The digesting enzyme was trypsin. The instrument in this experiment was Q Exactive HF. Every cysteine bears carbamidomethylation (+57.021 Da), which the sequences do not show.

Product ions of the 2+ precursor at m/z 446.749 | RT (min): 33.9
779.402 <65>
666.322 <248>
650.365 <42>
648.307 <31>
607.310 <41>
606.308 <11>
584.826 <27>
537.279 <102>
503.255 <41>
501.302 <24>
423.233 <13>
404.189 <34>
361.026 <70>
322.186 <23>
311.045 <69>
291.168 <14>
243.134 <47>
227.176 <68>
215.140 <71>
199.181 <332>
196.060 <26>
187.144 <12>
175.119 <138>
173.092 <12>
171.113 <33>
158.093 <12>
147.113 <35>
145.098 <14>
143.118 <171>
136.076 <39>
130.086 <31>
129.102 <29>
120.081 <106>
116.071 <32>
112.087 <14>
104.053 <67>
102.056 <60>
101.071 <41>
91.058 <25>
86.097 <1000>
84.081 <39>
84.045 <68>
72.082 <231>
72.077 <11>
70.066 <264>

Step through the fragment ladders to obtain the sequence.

The precursor is at m/z 446.749, its charge is 2+, and its neutral mass is 891.483 Da.

For the y series, read from the C-terminus and start from water plus a proton (19.018):
y1 175.119: +156.101 = R
y2 322.186: +147.067 = F
y3 423.233: +101.047 = T
y4 537.279: +114.046 = N
y5 666.322: +129.043 = E
y6 779.402: +113.080 = L/I
What is left from the last y ion to MH+: 113.09 = L/I

With a calculated mass of 891.481 Da, LLENTFR is the matched peptide. Telling L from I takes more than these masses.

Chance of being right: 99%
Identified fragments: 84.045 -> imm E-H2O | 86.097 -> imm L/I | 102.056 -> imm E | 112.087 -> imm R-NH3 | 120.081 -> imm F | 158.093 -> y1-NH3 | 175.119 -> y1 | 199.181 -> a2 | 215.140 -> internal LE-CO | 227.176 -> b2 | 243.134 -> internal LE | 322.186 -> y2 | 423.233 -> y3 | 537.279 -> y4 | 648.307 -> y5-H2O | 666.322 -> y5 | 779.402 -> y6